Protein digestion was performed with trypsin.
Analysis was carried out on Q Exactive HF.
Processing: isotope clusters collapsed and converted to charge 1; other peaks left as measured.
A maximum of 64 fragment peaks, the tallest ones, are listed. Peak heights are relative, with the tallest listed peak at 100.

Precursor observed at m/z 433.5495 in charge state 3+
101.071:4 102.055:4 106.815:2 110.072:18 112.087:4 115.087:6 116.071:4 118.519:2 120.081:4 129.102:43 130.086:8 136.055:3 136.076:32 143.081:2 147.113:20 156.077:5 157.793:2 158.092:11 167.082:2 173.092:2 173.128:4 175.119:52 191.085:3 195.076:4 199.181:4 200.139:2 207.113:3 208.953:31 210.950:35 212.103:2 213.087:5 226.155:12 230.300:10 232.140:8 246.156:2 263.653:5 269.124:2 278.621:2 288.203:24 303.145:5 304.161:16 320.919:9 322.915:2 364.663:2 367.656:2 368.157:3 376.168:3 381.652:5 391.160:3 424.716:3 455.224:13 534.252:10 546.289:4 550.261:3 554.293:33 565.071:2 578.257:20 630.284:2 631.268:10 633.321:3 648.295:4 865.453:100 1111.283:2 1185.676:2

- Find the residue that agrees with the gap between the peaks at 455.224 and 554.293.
  The observed gap, 99.069, agrees with the residue mass of valine (V), 99.068.

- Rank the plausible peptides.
  GGPKDVPNTEER
Match confidence: 99%

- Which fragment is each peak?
  102.055 -> imm. E, 112.087 -> imm. R-NH3, 158.092 -> y1-NH3, 175.119 -> y1, 212.103 -> b3, 304.161 -> y2, 364.663 -> y6-NH3^2, 424.716 -> b9-H2O^2, 455.224 -> b5, 534.252 -> y4, 554.293 -> b6, 630.284 -> y5-H2O, 631.268 -> y5-NH3, 648.295 -> y5